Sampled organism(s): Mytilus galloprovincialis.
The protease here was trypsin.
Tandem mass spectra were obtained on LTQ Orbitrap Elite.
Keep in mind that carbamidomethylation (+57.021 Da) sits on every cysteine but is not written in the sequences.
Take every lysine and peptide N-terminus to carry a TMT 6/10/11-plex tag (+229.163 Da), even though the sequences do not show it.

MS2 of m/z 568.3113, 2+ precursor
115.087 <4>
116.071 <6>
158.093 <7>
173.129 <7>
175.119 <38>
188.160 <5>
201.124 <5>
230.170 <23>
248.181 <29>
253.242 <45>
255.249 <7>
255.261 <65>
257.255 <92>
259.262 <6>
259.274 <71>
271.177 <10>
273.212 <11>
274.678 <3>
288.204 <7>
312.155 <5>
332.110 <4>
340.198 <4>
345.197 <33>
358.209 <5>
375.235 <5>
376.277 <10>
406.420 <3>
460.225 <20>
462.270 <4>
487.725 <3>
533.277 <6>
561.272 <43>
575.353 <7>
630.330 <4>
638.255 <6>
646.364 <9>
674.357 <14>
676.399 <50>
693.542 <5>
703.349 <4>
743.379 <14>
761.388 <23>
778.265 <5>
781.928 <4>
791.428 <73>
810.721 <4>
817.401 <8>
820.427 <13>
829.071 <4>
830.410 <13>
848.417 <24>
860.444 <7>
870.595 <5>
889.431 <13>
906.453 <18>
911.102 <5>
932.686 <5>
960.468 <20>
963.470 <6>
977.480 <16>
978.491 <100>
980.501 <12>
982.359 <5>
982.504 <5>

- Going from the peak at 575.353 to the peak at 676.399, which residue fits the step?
  Delta = 101.046; match: threonine (T) (residue mass 101.048).

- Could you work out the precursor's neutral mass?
  1134.608 Da, which is the difference m/z − 1.00728 multiplied by 2.

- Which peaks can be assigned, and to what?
  791.428 -> y(7), 676.399 -> y(6), 561.272 -> b(3), 175.119 -> y(1), 345.197 -> b(1), 848.417 -> b(6), 230.170 -> cleaved tag, 761.388 -> b(5), 460.225 -> b(2), 674.357 -> b(4), 743.379 -> b(5)-H2O, 830.410 -> b(6)-H2O, 820.427 -> a(6), 271.177 -> y(2)-NH3, 646.364 -> a(4), 575.353 -> y(5), 158.093 -> y(1)-NH3, 288.204 -> y(2), 533.277 -> a(3), 358.209 -> y(3)-NH3, 375.235 -> y(3), 462.270 -> y(4)

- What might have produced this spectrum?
    N(+0.98)DTLSSLR: very high, 99%

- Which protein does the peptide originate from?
  Beta/gamma crystallin 'Greek key' domain-containing protein (MGAL_10B016810, A0A8B6BM26), residues 182 to 189.

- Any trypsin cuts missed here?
  It has none.

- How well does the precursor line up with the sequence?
  The calculated m/z equals 568.3115; accordingly, the error equals -0.3 ppm.

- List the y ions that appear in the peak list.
  y1, y2, y3, y4, y5, y6 and y7.